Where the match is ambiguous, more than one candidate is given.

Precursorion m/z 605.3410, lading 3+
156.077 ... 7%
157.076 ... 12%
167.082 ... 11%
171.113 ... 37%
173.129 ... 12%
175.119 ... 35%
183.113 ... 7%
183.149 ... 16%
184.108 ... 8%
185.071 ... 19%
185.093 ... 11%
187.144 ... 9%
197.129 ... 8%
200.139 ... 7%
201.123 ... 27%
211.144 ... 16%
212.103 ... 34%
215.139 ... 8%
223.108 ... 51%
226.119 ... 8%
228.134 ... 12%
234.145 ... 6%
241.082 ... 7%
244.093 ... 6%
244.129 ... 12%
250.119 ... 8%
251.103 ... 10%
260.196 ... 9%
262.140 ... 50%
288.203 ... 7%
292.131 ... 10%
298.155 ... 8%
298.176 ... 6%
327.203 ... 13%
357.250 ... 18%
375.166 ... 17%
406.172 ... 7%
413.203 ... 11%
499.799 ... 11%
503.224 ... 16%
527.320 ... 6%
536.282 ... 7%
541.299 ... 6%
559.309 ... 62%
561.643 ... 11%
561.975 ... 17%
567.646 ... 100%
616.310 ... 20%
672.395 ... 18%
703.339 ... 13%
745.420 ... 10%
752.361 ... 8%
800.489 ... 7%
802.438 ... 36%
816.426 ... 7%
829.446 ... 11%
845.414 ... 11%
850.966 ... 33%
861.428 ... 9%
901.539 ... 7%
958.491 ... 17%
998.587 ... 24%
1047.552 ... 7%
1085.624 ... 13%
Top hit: IPNYQLSPTKLPSIN[Deamidated]K
Certainty: confident
Calculated mass: 1812.9986 Da; Precursor mass error: +1.4 ppm; Intensity explained: 51%; Backbone bonds with an ion: 11 of 15; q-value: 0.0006; From protein: Nibrin (NBN, O60934); Protein positions: 426-441; Taxon: Homo sapiens
Explained peaks:
156.077 ... 7% "none"
157.076 ... 12% "none"
167.082 ... 11% "none"
171.113 ... 37% "none"
173.129 ... 12% "none"
175.119 ... 35% "none"
183.113 ... 7% "none"
183.149 ... 16% "a2"
184.108 ... 8% "none"
185.071 ... 19% "none"
185.093 ... 11% "none"
187.144 ... 9% "none"
197.129 ... 8% "none"
200.139 ... 7% "none"
201.123 ... 27% "none"
211.144 ... 16% "b2"
212.103 ... 34% "none"
215.139 ... 8% "none"
223.108 ... 51% "none"
226.119 ... 8% "none"
228.134 ... 12% "none"
234.145 ... 6% "none"
241.082 ... 7% "none"
244.093 ... 6% "none"
244.129 ... 12% "y2-H2O"
250.119 ... 8% "none"
251.103 ... 10% "none"
260.196 ... 9% "none"
262.140 ... 50% "y2"
288.203 ... 7% "none"
292.131 ... 10% "none"
298.155 ... 8% "none"
298.176 ... 6% "internal LSP"
327.203 ... 13% "internal PTK"
357.250 ... 18% "none"
375.166 ... 17% "internal PNY"
406.172 ... 7% "internal NYQ"
413.203 ... 11% "internal PSIN[Deamidated]"
499.799 ... 11% "y9²⁺"
503.224 ... 16% "internal PNYQ"
527.320 ... 6% "none"
536.282 ... 7% "none"
541.299 ... 6% "y5-H2O"
559.309 ... 62% "y5"
561.643 ... 11% "none"
561.975 ... 17% "none"
567.646 ... 100% "y15³⁺"
616.310 ... 20% "b5"
672.395 ... 18% "y6"
703.339 ... 13% "internal PNYQLS"
745.420 ... 10% "y13²⁺"
752.361 ... 8% "none"
800.489 ... 7% "y7"
802.438 ... 36% "y14²⁺"
816.426 ... 7% "b7"
829.446 ... 11% "none"
845.414 ... 11% "none"
850.966 ... 33% "y15²⁺"
861.428 ... 9% "none"
901.539 ... 7% "y8"
958.491 ... 17% "none"
998.587 ... 24% "y9"
1047.552 ... 7% "none"
1085.624 ... 13% "y10"

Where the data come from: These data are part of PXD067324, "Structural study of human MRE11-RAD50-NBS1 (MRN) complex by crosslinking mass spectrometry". Derived from Homo sapiens. Experimental condition: material: purified recombinant MRN complex with ATM and DNA; strain: Expi293F (expression host); treatment: BS3 crosslinking with 80 bp dsDNA, ATP and ATM; extract: in-gel trypsin digest. The peptides come from proteins digested with trypsin. Tandem mass spectra were obtained on Orbitrap Exploris 480. Fragment m/z values are singly charged equivalents where a charge could be assigned, and as recorded otherwise.